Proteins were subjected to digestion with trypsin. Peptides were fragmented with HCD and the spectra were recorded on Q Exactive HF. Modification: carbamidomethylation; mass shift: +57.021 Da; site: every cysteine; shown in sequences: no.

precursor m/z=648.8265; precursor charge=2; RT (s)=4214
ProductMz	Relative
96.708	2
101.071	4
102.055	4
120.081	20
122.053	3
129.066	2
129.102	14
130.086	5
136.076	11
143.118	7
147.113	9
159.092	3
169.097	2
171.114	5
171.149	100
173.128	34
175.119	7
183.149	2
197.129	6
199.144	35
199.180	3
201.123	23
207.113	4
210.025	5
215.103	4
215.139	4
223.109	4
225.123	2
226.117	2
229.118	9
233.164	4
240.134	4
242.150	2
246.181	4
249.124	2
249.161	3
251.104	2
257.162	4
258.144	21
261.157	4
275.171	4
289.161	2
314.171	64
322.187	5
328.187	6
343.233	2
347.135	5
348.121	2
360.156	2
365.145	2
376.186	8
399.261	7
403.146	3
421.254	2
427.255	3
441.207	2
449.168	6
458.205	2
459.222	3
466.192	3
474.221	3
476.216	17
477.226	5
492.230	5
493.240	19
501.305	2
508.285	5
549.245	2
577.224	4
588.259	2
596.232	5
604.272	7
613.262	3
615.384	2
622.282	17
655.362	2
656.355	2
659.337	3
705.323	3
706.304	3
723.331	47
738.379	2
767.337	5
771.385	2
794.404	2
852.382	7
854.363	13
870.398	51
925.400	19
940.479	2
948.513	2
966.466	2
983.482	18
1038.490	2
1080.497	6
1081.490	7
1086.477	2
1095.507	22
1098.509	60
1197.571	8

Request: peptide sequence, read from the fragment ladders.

The precursor at m/z 648.8265, charge 2+, has a neutral mass of 1295.638 Da.

y series (read from the C-terminus; start 19.018, water plus a proton):
y1 147.113: +128.095 = K
y2 275.171: +128.058 = Q
y 493.240: +218.069 = a mass that would fit A + M(+15.99), or M + S
y 622.282: +129.042 = E
y 723.331: +101.049 = T
y 870.398: +147.067 = F
y 983.482: +113.084 = L/I
y 1098.509: +115.027 = D
y 1197.571: +99.062 = V
Step from the last y ion to MH+: 99.07 = V

Beginning at a proton (1.007), read the b ions from the N-terminus:
b2 199.144: +198.137 = maybe V + V
b3 314.171: +115.027 = D
b4 427.255: +113.084 = L/I

From these steps alone: VVDLFTE<gap 218.069>QK. Any L could be I.

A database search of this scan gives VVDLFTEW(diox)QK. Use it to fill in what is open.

218.069: W(diox), 218.069 by calculation
Total: 1295.640 Da calculated, 1295.638 Da from the precursor.

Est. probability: 0.90
Assigned peaks: {"immonium Q": 101.07, "immonium E": 102.06, "immonium F": 120.08, "y1-H2O": 129.10, "y1-NH3": 130.09, "y1": 147.11, "immonium W": 159.09, "a2": 171.15, "b2": 199.14, "int(DL-CO)": 201.12, "int(VD)": 215.10, "int(DL)": 229.12, "int(FT)": 249.12, "y2-H2O": 257.16, "y2-NH3": 258.14, "y2": 275.17, "b3": 314.17, "int(VDL)": 328.19, "int(W(diox)Q)": 347.14, "int(EW(diox))": 348.12, "int(DLF)": 376.19, "a4": 399.26, "b4": 427.26, "int(TEW(diox))": 449.17, "y3-NH3": 476.22, "y3": 493.24, "int(TEW(diox)Q)": 577.22, "int(FTEW(diox))": 596.23, "y4-H2O": 604.27, "y4": 622.28, "y5-H2O": 705.32, "y5-NH3": 706.30, "y5": 723.33, "y6-H2O": 852.38, "y6": 870.40, "y7": 983.48, "y8-H2O": 1080.50, "y8-NH3": 1081.49, "y8": 1098.51, "y9": 1197.57}